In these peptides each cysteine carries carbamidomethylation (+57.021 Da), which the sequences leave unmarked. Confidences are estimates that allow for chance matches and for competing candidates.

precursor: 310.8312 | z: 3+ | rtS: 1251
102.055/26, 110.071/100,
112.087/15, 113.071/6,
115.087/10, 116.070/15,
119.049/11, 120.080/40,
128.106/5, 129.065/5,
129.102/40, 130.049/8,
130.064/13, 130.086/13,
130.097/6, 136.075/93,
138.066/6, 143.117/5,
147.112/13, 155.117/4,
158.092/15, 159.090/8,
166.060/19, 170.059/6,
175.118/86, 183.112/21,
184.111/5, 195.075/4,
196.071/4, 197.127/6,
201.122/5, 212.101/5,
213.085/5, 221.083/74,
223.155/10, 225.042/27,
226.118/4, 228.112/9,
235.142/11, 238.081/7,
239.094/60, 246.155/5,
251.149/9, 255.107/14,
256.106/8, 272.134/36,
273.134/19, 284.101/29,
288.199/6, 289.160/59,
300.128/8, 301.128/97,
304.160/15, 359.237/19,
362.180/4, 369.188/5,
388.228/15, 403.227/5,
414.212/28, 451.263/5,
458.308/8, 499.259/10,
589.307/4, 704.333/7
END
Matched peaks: 175.12 y1; 289.16 y2; 388.23 y3; 301.13 b2; 414.21 b3; 158.09 y1-NH3; 499.26 y4-H2O; 273.13 a2; 223.16 int. HI-CO; 251.15 int. HI; 102.06 immonium E; 110.07 immonium H; 112.09 immonium R-NH3; 136.08 immonium Y
Peptide call: YHIEVNR (0.60)
Measured neutral mass: 929.472 Da

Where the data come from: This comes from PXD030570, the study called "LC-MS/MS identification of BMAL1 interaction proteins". The sample comes from Homo sapiens. The protein sample was treated with trypsin for digestion. Spectra were acquired by HCD fragmentation; the instrument was Q Exactive.